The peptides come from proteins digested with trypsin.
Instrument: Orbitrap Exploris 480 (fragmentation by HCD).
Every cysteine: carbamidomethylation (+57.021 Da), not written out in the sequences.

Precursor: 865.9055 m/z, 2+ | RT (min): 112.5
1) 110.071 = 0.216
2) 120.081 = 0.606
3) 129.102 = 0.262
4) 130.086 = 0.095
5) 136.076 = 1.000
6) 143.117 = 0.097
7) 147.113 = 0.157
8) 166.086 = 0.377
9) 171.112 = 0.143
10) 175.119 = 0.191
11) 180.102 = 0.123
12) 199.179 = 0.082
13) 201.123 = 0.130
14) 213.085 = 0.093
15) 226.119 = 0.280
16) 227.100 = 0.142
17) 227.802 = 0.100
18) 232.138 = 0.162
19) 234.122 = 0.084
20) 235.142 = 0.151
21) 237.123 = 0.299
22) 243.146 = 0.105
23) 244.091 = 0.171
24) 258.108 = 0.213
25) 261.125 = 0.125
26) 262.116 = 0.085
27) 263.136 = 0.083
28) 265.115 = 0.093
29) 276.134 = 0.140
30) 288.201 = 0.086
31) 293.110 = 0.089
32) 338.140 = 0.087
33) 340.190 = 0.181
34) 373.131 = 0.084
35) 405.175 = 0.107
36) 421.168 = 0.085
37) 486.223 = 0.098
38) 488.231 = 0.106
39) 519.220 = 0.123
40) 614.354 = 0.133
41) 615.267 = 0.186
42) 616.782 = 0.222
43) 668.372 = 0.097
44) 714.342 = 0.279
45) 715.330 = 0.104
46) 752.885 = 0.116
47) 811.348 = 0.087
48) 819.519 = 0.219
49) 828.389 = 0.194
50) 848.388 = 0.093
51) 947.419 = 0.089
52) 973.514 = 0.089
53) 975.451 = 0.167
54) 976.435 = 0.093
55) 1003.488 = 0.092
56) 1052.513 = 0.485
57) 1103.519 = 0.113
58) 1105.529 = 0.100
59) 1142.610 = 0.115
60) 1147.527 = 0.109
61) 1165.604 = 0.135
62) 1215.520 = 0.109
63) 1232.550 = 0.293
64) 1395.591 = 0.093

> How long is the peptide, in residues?
14 amino acid residues.

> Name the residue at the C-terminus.
Phenylalanine (F).

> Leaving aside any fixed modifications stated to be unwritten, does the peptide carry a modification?
Modifications to report: none.

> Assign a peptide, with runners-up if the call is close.
NKDQEVNFQEYVAF, firm, 99%

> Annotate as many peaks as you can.
136.076 (imm Y); 120.081 (imm F); 166.086 (y1); 237.123 (y2); 1232.550 (b10); 226.119 (b2-NH3); 714.342 (b6); 616.782 (b10 2+); 258.108 (internal-QE); 828.389 (b7); 615.267 (b5); 244.091 (internal-DQ); 975.451 (b8); 235.142 (internal-YV-CO); 171.112 (internal-VA); 276.134 (internal-FQ); 519.220 (internal-NFQE); 1103.519 (b9); 1215.520 (b10-NH3); 405.175 (internal-FQE); 488.231 (b8 2+); 243.146 (b2); 486.223 (b4); 143.117 (internal-VA-CO); 1395.591 (b11); 293.110 (internal-EY); 811.348 (b7-NH3); 262.116 (internal-NF); 421.168 (internal-QEY); 234.122 (internal-NF-CO); 263.136 (internal-YV)

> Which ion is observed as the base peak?
The peak at m/z 136.076 belongs to imm Y, i.e. the immonium ion of tyrosine.